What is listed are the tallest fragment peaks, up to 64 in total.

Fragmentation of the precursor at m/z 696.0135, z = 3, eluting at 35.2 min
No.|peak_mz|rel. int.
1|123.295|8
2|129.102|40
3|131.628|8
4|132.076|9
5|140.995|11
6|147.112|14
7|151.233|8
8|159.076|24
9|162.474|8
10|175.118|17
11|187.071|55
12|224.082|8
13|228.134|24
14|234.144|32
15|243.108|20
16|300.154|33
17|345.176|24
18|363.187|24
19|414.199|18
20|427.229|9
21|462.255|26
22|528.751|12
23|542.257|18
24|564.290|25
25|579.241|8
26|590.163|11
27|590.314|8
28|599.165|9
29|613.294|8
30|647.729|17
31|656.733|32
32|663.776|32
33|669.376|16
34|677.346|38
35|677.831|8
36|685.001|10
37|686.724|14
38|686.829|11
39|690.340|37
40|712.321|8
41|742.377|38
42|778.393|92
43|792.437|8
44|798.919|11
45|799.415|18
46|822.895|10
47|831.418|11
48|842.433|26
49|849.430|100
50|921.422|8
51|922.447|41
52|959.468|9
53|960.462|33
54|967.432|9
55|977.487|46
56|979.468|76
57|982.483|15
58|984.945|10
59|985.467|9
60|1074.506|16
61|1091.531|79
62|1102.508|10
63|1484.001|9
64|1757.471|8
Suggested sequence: KNC(+57.02)SLGALDQAC(+57.02)VPSPGRR (prob. 90%)
Monoisotopic mass: 2085.0208 Da
Bond coverage: 8 of 18
Protein match: Pleckstrin homology domain-containing family M member 1 (PLEKHM1, Q9Y4G2)
Residues: 487-505
Taxon: Homo sapiens
Observed mass: 2085.019 Da
Order taken from the database: G6-D9, Q10-V13, P14-R18
What each peak is: y1 = 175.118, internal ALD = 300.154, y10²⁺ = 564.290, y11-NH3²⁺ = 613.294, y6 = 669.376, p-NH3³⁺ = 690.340, y14²⁺ = 742.377, y15²⁺ = 798.919, y15²⁺+i = 799.415, y16²⁺ = 842.433, y17²⁺ = 922.447, b9 = 959.468, y18²⁺ = 979.468, y9-NH3 = 982.483

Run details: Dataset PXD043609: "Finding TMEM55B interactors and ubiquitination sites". Sample species: Homo sapiens. Digestion protease: trypsin. The fragmentation method was HCD, and the measurements were made on Orbitrap Fusion Lumos.